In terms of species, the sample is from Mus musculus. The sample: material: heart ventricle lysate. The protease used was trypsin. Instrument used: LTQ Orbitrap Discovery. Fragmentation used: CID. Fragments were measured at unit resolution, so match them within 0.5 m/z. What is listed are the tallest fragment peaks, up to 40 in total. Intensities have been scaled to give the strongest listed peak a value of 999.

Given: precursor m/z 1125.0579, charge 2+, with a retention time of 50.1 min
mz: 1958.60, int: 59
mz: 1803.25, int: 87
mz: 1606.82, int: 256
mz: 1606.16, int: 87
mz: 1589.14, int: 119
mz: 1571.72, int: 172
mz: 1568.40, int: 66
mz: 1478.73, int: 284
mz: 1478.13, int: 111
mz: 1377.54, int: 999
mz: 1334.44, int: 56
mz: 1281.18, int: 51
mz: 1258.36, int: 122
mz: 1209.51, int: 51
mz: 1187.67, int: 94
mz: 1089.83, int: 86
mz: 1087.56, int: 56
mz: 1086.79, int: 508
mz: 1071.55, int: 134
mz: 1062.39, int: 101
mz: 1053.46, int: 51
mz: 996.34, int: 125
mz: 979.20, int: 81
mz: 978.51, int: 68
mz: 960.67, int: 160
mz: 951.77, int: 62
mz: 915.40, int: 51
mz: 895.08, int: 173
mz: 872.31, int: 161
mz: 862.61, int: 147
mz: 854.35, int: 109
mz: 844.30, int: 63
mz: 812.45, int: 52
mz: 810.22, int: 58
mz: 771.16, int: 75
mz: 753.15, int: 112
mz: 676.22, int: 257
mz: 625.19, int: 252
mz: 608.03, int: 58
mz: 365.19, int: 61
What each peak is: 676.22 -> y(6)+, 862.61 -> y(8)+ +SV, 1062.39 -> y(10)+ +AE, 1209.51 -> y(11)+ +F, 1377.54 -> y(13)+ +PA, 1478.73 -> y(14)+ +T, 1606.82 -> y(15)+ +Q, 960.67 -> y(18)++ +ITV, 895.08 -> y(17)-H2O++, 625.19 -> b(6)-NH3+, 753.15 -> b(7)-NH3+, 854.35 -> b(8)-NH3+
Leading candidate: NDVITVQTPAFAESVTEGDVR via the M+1 peak
Confidence: good, 90%
Modified residues: none
Backbone bonds with an ion: 8 of 20
Observed mass: 2248.101 Da (M+1 peak)
Stretches of unproven order: N1-V3, I4-V6, P9-A10, A12-E13, S14-V15, T16-R21